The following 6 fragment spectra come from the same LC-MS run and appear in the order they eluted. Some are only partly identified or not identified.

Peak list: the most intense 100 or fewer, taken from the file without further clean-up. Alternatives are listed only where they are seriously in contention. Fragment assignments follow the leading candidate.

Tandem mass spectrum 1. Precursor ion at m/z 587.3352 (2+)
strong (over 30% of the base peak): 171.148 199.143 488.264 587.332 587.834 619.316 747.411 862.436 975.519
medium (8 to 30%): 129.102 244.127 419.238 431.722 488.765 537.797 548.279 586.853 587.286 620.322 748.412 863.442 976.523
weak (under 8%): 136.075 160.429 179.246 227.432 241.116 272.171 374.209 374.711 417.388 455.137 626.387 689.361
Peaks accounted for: 171.148 is a2+; 199.143 is b2+; 244.127 is int(DK); 272.171 is y2+; 374.209 is y6++; 374.711 is y6++ M+1; 419.238 is y3+; 431.722 is y7++; 488.264 is y8++; 488.765 is y8++ M+1; 537.797 is y9++; 548.279 is y4+; 587.332 is parent++; 587.834 is parent++ M+1; 619.316 is y5+; 620.322 is y5+ M+1; 626.387 is b6+; 747.411 is y6+; 748.412 is y6+ M+1; 862.436 is y7+; 863.442 is y7+ M+1; 975.519 is y8+; 976.523 is y8+ M+1
Candidates, best first: {"VVLDKAEFPR": "99%"}
Modifications: none
Precursor mass error: +0.4 ppm
Matched intensity: 89%
Taxon: Mycolicibacterium smegmatis
Residues whose order the peaks leave open: P9-R10

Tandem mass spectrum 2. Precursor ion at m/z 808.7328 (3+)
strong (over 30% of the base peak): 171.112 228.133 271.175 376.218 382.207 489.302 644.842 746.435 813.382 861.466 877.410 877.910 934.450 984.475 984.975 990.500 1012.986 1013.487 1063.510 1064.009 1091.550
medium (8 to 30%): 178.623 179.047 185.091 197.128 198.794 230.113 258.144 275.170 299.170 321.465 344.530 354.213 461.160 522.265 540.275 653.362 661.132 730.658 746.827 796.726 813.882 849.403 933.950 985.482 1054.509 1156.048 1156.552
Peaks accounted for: 171.112 is b2+; 228.133 is b3+; 230.113 is int(QT); 258.144 is y2-NH3+; 271.175 is a4+; 275.170 is y2+; 299.170 is b4+; 376.218 is y3+; 382.207 is b5-H2O+; 489.302 is y4+; 540.275 is b7-H2O+; 653.362 is b8-H2O+; 746.435 is y7+; 813.382 is y15++; 813.882 is y15++ M+1; 861.466 is y8+; 877.410 is y17++; 877.910 is y17++ M+1; 933.950 is y18++; 934.450 is y18++ M+1; 984.475 is y19++; 984.975 is y19++ M+1; 985.482 is y19++ M+2; 990.500 is y9+; 1012.986 is y20++; 1013.487 is y20++ M+1; 1054.509 is y21-H2O++; 1063.510 is y21++; 1064.009 is y21++ M+1; 1091.550 is y10+; 1156.048 is y24++; 1156.552 is y24++ M+1
Candidates, best first: {"LGGATGTLGAPTADQTEDGTVITQK, carrying a sodium ion in place of a proton (+21.982 Da) at an undetermined site": "90%"}
Taxon: Mycolicibacterium smegmatis

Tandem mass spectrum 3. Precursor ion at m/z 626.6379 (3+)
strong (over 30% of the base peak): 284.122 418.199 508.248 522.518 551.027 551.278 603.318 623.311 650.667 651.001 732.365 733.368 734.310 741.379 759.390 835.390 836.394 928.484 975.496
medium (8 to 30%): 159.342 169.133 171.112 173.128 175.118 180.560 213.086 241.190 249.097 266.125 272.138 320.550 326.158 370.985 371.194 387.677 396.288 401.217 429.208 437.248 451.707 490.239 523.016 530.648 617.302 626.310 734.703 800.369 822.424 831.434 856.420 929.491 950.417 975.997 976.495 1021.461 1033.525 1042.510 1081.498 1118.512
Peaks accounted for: 175.118 is y1+; 284.122 is int(PAD); 326.158 is b2-NH3+; 371.194 is b6-H2O++; 418.199 is y7++; 623.311 is y5+; 741.379 is b6-H2O+; 759.390 is b6+; 835.390 is y7+; 836.394 is y7+ M+1; 950.417 is y8+; 1021.461 is y9+; 1042.510 is b9+; 1118.512 is y10+
Candidates, best first: {"WRPAFTPADPDEFTAR as its M+1 isotope": "90%"}
Modifications: none
Matched intensity: 29%
Residues whose order the peaks leave open: W1-T6, P10-D11, E12-A15

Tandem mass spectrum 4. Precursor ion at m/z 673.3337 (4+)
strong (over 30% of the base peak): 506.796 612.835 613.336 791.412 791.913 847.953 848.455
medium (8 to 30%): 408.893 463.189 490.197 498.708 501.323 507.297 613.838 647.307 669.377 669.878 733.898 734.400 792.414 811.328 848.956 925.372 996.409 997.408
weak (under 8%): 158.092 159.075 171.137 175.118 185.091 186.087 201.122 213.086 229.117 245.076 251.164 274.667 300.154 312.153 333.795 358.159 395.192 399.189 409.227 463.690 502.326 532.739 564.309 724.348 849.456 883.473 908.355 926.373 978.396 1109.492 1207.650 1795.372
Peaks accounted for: 158.092 is y1-NH3+; 159.075 is b2+; 175.118 is y1+; 185.091 is int(SP); 186.087 is int(GQ); 201.122 is int(IS); 213.086 is int(PD); 229.117 is int(ID); 245.076 is int(DE); 251.164 is y4++; 300.154 is int(AID); 312.153 is int(PVD); 358.159 is int(IDE); 408.893 is y11+++; 409.227 is y11+++ M+1; 463.189 is b10++; 463.690 is b10++ M+1; 490.197 is b11-NH3++; 498.708 is b11++; 501.323 is y4+; 502.326 is y4+ M+1; 506.796 is y9++; 507.297 is y9++ M+1; 564.309 is y10++; 612.835 is y11++; 613.336 is y11++ M+1; 613.838 is y11++ M+2; 669.377 is y12++; 669.878 is y12++ M+1; 733.898 is y13++; 734.400 is y13++ M+1; 791.412 is y14++; 791.913 is y14++ M+1; 792.414 is y14++ M+2; 811.328 is b9+; 847.953 is y15++; 848.455 is y15++ M+1; 848.956 is y15++ M+2; 849.456 is y15++ M+3; 883.473 is y16++; 925.372 is b10+; 926.373 is b10+ M+1; 978.396 is b11-H2O+; 996.409 is b11+; 997.408 is b11+ M+1; 1109.492 is b12+
Candidates, best first: {"ASN[Deamidated]GHSAGQNAIDELPDISPVDGIRR": "75%", "something else": "25%"}

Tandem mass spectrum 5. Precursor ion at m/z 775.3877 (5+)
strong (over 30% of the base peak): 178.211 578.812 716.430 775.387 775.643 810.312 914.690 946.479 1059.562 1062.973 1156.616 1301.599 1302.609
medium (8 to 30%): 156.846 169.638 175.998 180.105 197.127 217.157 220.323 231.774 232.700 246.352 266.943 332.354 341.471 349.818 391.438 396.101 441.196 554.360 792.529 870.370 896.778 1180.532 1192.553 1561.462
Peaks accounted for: 441.196 is int(PIDD); 578.812 is y10++; 716.430 is y6+; 946.479 is y8+; 1059.562 is y9+; 1156.616 is y10+; 1192.553 is b23++; 1301.599 is b25++
Candidates, best first: {"ELNADSEHIEIGPSPAEADHIASFALPIDDLDLTVR as its M+2 isotope": "60%", "something else": "40%"}

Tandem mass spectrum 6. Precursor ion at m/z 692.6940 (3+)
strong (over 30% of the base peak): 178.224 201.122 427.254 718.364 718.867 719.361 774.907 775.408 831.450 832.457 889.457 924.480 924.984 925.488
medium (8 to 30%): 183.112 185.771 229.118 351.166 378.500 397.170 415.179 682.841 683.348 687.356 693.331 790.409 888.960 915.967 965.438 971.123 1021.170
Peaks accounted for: 201.122 is a2+; 229.118 is b2+; 397.170 is b4-H2O+; 415.179 is b4+; 682.841 is y12++; 683.348 is y12++ M+1; 718.364 is y13++; 718.867 is y13++ M+1; 774.907 is y14++; 775.408 is y14++ M+1; 831.450 is y15++; 888.960 is y16++; 889.457 is y16++ M+1; 915.967 is y17-NH3++; 924.480 is y17++; 924.984 is y17++ M+1; 925.488 is y17++ M+2
Candidates, best first: {"EVADLIAPVLGWSQTDIAR with a sodium ion in place of a proton (+21.982 Da); the site is not settled": "40%", "something else": "60%"}

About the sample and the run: The sample under study is from Mycolicibacterium smegmatis. FLAG pull-downs were used to find interaction partners of the essential transcription factor CarD and of ApeB in Mycobacterium smegmatis. Eluates from CarD-FLAG, ApeB-FLAG and untagged wild-type strains were analysed at exponential and stationary growth phase, one run each. Cleaved with trypsin. Note that the data were acquired on Orbitrap Fusion Lumos with HCD fragmentation.